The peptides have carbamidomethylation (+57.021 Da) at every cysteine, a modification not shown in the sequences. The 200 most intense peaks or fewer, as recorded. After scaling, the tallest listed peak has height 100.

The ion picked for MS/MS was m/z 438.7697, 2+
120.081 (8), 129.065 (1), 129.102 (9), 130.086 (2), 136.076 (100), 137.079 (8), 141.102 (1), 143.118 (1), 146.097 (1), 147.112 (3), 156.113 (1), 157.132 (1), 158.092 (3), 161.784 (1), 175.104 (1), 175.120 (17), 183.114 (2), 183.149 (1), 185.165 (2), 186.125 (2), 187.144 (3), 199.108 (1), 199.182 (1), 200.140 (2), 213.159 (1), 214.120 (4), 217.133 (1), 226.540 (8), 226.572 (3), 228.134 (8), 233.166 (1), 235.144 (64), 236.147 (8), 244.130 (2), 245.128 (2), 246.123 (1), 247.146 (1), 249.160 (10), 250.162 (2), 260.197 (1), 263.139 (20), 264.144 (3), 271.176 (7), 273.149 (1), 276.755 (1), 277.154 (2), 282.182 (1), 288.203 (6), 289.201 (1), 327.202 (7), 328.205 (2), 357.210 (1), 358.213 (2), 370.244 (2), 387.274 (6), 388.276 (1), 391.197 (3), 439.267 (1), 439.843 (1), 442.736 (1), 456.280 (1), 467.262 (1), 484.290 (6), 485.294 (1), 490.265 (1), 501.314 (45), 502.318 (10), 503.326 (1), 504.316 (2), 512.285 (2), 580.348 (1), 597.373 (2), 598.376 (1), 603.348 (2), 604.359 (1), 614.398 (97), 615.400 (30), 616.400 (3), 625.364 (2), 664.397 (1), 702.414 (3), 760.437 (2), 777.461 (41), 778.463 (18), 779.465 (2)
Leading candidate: VYINVIR 99%
Modified residues: none; Formula: C41H69N11O10; Monoisotopic mass: 875.5229 Da; Error: +2.2 ppm; Share of listed intensity explained: 88%; Backbone bonds with an ion: 6 of 6; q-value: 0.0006; Source protein: Uncharacterized protein (Ferpe_1343, H9UD27); Taxon: Fervidobacterium pennivorans; Precursor neutral mass: 875.525 Da; Specificity: one end was not made by the enzyme; Residues the ladder does not order: none
Assignments: 136.076 -> imm. Y, 137.079 -> imm. Y iso1, 158.092 -> y1-NH3, 175.120 -> y1, 185.165 -> int VI-CO, 186.125 -> int NV-CO, 200.140 -> int IN-CO, 213.159 -> int VI, 214.120 -> int NV, 228.134 -> int IN, 235.144 -> a2, 236.147 -> a2 iso1, 245.128 -> b2-H2O, 249.160 -> int YI-CO, 250.162 -> int YI-CO iso1, 263.139 -> b2, 264.144 -> b2 iso1, 271.176 -> y2-NH3, 277.154 -> int YI, 288.203 -> y2, 327.202 -> int INV, 328.205 -> int INV iso1, 358.213 -> b3-H2O, 370.244 -> y3-NH3, 387.274 -> y3, 388.276 -> y3 iso1, 391.197 -> int YIN, 484.290 -> y4-NH3, 485.294 -> y4-NH3 iso1, 490.265 -> b4, 501.314 -> y4, 502.318 -> y4 iso1, 503.326 -> y4 iso2, 597.373 -> y5-NH3, 598.376 -> y5-NH3 iso1, 614.398 -> y5, 615.400 -> y5 iso1, 616.400 -> y5 iso2, 702.414 -> b6, 760.437 -> y6-NH3, 777.461 -> y6, 778.463 -> y6 iso1, 779.465 -> y6 iso2

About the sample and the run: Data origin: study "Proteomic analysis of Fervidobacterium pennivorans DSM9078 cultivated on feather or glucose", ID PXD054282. This one is from Fervidobacterium pennivorans DSM 9078. Recorded for this sample: strain: DSM 9078; genome: CP003260. The digest was prepared with trypsin. Acquired on Orbitrap Exploris 480.